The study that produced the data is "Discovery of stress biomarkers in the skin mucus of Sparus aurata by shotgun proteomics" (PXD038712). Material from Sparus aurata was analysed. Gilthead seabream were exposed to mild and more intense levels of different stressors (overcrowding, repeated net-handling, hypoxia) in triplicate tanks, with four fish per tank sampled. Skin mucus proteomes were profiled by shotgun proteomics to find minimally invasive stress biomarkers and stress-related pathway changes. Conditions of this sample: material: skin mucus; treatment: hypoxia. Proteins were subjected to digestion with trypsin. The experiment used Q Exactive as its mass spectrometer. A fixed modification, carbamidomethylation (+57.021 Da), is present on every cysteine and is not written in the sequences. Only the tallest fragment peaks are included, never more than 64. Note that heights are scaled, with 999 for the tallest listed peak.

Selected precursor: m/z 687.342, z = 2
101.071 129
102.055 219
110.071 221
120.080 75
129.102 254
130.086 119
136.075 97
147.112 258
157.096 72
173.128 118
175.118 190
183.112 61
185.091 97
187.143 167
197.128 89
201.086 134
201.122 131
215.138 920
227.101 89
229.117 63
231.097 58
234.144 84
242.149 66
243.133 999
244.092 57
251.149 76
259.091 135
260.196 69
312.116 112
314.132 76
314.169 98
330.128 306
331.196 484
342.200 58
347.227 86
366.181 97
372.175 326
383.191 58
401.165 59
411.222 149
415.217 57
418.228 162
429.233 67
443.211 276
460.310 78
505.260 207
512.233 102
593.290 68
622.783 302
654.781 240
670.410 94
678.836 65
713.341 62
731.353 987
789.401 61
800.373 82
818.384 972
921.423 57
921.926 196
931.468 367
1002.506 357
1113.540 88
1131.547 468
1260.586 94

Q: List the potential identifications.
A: {"IEEALSPESSPSK": 0.99}

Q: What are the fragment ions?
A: {"y(1)": 147.11, "y(2)": 234.14, "y(3)": 331.20, "y(4)": 418.23, "y(5)": 505.26, "y(7)": 731.35, "y(7)^2+": 366.18, "y(8)": 818.38, "y(9)": 931.47, "y(10)": 1002.51, "y(11)": 1131.55, "y(12)": 1260.59, "b(2)": 243.13, "b(3)": 372.18, "b(4)": 443.21, "y(1)-H2O": 129.10, "y(1)-NH3": 130.09, "y(3)-NH3": 314.17, "y(7)-H2O": 713.34, "y(8)-H2O": 800.37, "y(11)-H2O": 1113.54, "a(2)": 215.14, "a(4)": 415.22, "internal SP-CO": 157.10, "internal LS-CO": 173.13, "internal LS-H2O": 183.11, "internal SP": 185.09, "internal EA": 201.09, "internal LS": 201.12, "internal PE": 227.10, "internal EE-CO": 231.10, "internal EE": 259.09, "internal EEA-H2O": 312.12, "internal SPE": 314.13, "internal EEA": 330.13, "internal SPES": 401.17, "imm(E)": 102.06}

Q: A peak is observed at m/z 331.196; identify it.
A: Ion y(3) is the peak at m/z 331.196: the last 3 residues (PSK), charge 1+.

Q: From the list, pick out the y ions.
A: y1, y2, y3, y4, y5, y7, y8, y9, y10, y11 and y12.

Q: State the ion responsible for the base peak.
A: m/z 243.133 = b(2); the first 2 residues (IE), charge 1+.